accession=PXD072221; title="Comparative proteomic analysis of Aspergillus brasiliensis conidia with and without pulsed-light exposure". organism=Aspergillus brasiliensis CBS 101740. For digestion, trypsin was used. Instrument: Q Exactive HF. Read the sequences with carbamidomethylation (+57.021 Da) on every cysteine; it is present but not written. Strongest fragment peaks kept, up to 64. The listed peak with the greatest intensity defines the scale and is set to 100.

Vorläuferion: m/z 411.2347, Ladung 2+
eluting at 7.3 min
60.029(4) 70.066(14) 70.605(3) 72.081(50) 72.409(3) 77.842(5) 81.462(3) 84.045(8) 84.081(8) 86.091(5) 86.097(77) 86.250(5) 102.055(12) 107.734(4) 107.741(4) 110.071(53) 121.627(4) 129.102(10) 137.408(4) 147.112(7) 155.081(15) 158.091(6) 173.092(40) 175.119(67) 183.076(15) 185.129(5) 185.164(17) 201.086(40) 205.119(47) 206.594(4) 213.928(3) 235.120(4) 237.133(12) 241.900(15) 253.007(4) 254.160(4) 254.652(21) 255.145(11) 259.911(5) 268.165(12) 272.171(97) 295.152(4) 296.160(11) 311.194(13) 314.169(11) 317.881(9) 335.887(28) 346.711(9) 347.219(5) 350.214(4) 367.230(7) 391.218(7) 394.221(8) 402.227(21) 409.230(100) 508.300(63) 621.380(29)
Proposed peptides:
1. EALVHPR | 99%
Modifications: none
Molecular formula: C36H60N12O10
Monoisotopic mass: 820.4555 Da
Mass error: -0.8 ppm
Backbone bonds with an ion: 6 of 6
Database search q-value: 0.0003
From protein: LTD domain-containing protein (ASPBRDRAFT_61553, A0A1L9V2F2)
Organism: Aspergillus brasiliensis
Fragment annotation:
mz,ion
175.12,y1 +R
272.17,y2 +P
409.23,y3 +H
508.30,y4 +V
254.65,y4 2+
621.38,y5 +L
311.19,y5 2+
346.71,y6 2+ +A
201.09,b2 +EA
314.17,b3 +L
158.09,y1-NH3
254.16,y2-H2O
255.15,y2-NH3
391.22,y3-H2O
183.08,b2-H2O
296.16,b3-H2O
102.06,a1
173.09,a2
402.23,precursor-H2O 2+
185.13,AL internal
235.12,HP internal
237.13,VH internal
70.07,P immonium
72.08,V immonium
84.05,E-H2O immonium
86.10,L/I immonium
110.07,H immonium